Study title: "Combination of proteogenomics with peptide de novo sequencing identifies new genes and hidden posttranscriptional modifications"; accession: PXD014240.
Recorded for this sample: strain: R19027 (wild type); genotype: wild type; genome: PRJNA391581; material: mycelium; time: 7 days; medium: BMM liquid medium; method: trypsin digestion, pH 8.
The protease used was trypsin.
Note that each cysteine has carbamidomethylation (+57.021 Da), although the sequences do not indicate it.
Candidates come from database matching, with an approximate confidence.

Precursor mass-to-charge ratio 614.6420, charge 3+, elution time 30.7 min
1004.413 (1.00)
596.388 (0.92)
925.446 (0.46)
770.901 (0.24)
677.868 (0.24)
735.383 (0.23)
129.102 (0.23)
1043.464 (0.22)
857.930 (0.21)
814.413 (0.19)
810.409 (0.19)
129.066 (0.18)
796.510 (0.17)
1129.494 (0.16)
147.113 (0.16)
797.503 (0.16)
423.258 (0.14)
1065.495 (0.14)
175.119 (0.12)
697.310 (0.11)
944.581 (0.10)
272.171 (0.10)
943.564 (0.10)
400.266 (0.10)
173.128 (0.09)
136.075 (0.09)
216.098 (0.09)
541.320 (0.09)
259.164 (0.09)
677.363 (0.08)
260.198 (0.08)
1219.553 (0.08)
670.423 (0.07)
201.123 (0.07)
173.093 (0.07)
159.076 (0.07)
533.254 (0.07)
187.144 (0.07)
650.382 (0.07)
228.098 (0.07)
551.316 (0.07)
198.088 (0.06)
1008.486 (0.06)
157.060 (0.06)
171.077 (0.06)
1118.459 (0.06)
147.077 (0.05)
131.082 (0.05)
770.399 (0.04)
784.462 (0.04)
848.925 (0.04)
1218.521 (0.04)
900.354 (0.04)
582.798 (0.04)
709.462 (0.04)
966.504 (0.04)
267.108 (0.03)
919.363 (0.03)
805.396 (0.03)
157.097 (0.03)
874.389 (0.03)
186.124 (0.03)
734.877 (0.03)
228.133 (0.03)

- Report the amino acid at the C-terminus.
  R = arginine.

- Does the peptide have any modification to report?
  Yes, the peptide bears deamidation on N6.

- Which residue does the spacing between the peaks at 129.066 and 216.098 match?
  They sit 87.032 apart, and that matches serine (S) (residue mass 87.032).

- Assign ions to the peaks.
  175.119 -> y1 +R | 272.171 -> y2 +P | 400.266 -> y3 +K | 596.388 -> y5 +PV | 709.462 -> y6 +I | 796.510 -> y7 +S | 943.564 -> y8 +F | 677.363 -> y12²⁺ | 734.877 -> y13²⁺ +N[Deamidated] | 770.399 -> y14²⁺ +A | 129.066 -> b2 +GA | 216.098 -> b3 +S | 805.396 -> y15-NH3²⁺ | 848.925 -> y16-NH3²⁺ | 198.088 -> b3-H2O

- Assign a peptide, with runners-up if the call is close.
  GASSAN[Deamidated]TGDHFSIPVKPR (high)

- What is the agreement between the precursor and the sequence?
  Since the calculated m/z is 614.6429, the error works out to -1.4 ppm.

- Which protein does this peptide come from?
  D-arabinitol 2-dehydrogenase (SMACR_06320, A0A8S8ZYX7), residues 64 to 81.

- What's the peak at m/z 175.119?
  Peak at m/z 175.119, assigned y1: the last residue (R), charge 1+.